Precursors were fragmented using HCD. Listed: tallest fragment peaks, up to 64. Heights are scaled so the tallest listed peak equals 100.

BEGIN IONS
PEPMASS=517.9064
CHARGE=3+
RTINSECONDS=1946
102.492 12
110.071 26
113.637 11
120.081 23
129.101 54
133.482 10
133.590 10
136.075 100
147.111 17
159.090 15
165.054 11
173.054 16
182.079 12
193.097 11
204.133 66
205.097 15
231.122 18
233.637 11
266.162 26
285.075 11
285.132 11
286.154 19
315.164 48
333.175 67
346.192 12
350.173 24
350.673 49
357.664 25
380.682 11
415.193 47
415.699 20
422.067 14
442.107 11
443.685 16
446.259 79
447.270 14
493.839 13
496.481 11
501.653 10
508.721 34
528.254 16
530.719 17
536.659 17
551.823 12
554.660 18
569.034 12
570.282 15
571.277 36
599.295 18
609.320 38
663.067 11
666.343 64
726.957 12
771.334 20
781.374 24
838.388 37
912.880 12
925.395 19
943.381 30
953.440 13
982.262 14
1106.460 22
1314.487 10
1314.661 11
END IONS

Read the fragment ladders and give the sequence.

Charge 3+ and m/z 517.9064 put the neutral mass of the precursor at 1550.697 Da.

Reading from the C-terminal end, the y series starts at water plus a proton (19.018):
y1 147.111: +128.093 = K
y2 204.133: +57.022 = G
y3 333.175: +129.042 = E
y4 446.259: +113.084 = L/I
y5 609.320: +163.061 = Y
y6 666.343: +57.023 = G
y7 781.374: +115.031 = maybe D
y8 838.388: +57.014 = G
From the final y ion to the whole peptide (MH+): 713.32 = an unresolved gap

In the b series, reading runs from the N-terminus and begins at a proton (1.007):
b2 266.162: +265.155 = a mass that would fit H + K
b4 528.254: +262.092 = a mass that would fit D + F, or M + M
b5 599.295: +71.041 = A
b7 771.334: +172.039 = a mass that would fit D + G
b9 943.381: +172.047 = a mass that would fit D + G
b10 1106.460: +163.079 = Y

Joining the ladders at b 599.295 and y 838.388: 115.03 = D

Putting the steps together: <265.155><262.092>ADG<115.031>GYLEGK. This is not a full sequence. L is written for L/I.

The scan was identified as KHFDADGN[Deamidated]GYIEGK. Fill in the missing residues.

KH accounts for the 265.155 gap (calc. 265.154).
FD accounts for the 262.092 gap (calc. 262.095).
N[Deamidated] accounts for the 115.031 gap (calc. 115.027).
Its calculated mass is 1550.700 Da, and the precursor gives 1550.697.

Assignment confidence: 99%
Fragment ions: 147.111: y1, 204.133: y2, 333.175: y3, 446.259: y4, 609.320: y5, 666.343: y6, 781.374: y7, 838.388: y8, 953.440: y9, 266.162: b2, 528.254: b4, 599.295: b5, 357.664: b6²⁺, 771.334: b7, 443.685: b8²⁺, 943.381: b9, 1106.460: b10, 129.101: y1-H2O, 315.164: y3-H2O, 925.395: b9-H2O, 173.054: internal DG, 285.132: internal HF, 110.071: imm H, 120.081: imm F, 136.075: imm Y